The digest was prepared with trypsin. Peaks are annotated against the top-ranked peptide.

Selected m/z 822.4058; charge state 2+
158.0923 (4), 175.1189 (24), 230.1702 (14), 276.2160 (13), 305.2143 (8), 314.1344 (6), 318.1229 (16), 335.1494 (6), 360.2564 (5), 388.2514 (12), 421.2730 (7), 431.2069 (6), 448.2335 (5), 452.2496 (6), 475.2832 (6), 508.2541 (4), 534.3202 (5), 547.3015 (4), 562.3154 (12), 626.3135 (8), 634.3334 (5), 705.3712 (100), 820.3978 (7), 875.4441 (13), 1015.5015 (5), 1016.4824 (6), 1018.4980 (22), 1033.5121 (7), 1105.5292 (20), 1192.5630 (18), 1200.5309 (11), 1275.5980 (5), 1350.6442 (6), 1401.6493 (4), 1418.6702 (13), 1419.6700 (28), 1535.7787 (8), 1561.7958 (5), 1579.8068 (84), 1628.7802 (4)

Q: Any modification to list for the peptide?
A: Yes, this peptide has a TMTpro tag on the N-terminus, oxidation on M1 and carbamidomethylation on C11.

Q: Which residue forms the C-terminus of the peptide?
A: The residue is arginine (R).

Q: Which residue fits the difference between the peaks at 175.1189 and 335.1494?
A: Here the gap is 160.0305, a match for cysteine (C) with carbamidomethylation with its residue mass of 160.0306.

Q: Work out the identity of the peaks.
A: {"175.12": "y1 +R", "335.15": "y2 +C[Carbamidomethyl]", "448.23": "y3 +I", "547.30": "y4 +V", "634.33": "y5 +S", "705.37": "y6 +A", "820.40": "y7 +D", "1018.50": "y9 +PT", "1105.53": "y10 +S", "1192.56": "y11 +S", "452.25": "b1 +[TMTpro]-M[Oxidation]", "626.31": "b3 +SS", "158.09": "y1-NH3", "318.12": "y2-NH3", "431.21": "y3-NH3", "475.28": "b2-CH4SO", "562.32": "b3-CH4SO", "875.44": "b6-CH4SO", "1033.51": "b8-CH4SO", "314.13": "internal PTD", "305.21": "tag ion"}

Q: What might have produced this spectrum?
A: [TMTpro]-M[Oxidation]SSPTDASVIC[Carbamidomethyl]R - high, 99%

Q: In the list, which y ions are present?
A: y1, y2, y3, y4, y5, y6, y7, y9, y10 and y11.

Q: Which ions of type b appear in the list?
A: b1 and b3.

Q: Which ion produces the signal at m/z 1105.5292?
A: The peak at m/z 1105.5292 is assigned to y10, which represents the last 10 residues (SPTDASVICR), charge 1+.